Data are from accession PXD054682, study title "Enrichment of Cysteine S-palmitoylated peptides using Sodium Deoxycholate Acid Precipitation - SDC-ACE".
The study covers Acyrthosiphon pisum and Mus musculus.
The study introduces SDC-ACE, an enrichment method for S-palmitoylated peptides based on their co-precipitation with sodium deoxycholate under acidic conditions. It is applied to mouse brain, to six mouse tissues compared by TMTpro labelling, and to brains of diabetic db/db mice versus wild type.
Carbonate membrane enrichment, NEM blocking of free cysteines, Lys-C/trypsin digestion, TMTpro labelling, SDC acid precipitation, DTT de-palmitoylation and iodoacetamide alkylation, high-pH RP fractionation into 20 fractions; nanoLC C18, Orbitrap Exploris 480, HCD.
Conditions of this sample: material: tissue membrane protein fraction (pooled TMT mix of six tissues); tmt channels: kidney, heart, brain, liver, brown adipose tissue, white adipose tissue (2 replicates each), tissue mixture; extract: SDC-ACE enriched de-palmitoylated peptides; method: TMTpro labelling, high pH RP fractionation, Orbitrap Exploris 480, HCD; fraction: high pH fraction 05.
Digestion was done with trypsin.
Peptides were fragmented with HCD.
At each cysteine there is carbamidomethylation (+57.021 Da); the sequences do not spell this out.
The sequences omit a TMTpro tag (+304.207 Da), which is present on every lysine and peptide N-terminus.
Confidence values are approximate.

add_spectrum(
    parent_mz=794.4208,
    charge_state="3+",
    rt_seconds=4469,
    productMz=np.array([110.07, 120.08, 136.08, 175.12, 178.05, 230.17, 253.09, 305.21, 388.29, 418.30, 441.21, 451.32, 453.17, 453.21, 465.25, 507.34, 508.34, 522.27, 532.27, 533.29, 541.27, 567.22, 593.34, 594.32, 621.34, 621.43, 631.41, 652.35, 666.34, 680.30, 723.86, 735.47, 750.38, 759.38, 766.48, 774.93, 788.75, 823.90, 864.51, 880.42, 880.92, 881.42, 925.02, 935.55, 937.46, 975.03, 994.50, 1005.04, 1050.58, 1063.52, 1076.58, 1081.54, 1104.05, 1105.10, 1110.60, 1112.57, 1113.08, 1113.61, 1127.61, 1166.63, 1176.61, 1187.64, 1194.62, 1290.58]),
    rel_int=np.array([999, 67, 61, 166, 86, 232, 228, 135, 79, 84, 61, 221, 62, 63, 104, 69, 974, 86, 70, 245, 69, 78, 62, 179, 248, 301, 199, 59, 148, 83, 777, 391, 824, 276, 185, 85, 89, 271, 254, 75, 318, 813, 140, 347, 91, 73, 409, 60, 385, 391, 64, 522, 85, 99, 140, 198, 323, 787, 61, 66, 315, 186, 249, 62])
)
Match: CGVEMLSLHDAENIGK
Probability: 99%
Mods: only the fixed ones
Formula: C89[13C]14H171N23[15N]4O32S2
Calculated mass: 2380.2376 Da
Mass error: +1.2 ppm
Explained intensity: 72%
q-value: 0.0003
Source protein: Long-chain-fatty-acid--CoA ligase 5 (Acsl5, Q8JZR0)
Position in protein: 226-241
Precursor neutral mass: 2380.241 Da
Stretches of unproven order: none
Fragment annotation: imm. H (110.07), internal HD (253.09), cleaved tag (305.21), y1 (451.32), internal HDAE (453.17), internal SLHD (453.21), b1 (465.25), y2 (508.34), b2 (522.27), a3 (593.34), y8^2+ (594.32), b3 (621.34), y3 (621.43), b9^2+ (666.34), b10^2+ (723.86), y4 (735.47), b4 (750.38), b11^2+ (759.38), precursor-17^3+ (788.75), b12^2+ (823.90), y5 (864.51), b13^2+ (880.92), b5 (881.42), y6 (935.55), b14^2+ (937.46), b6 (994.50), y7 (1050.58), b7-18 (1063.52), b7 (1081.54), a8 (1166.63), b8-18 (1176.61), y8 (1187.64), b8 (1194.62)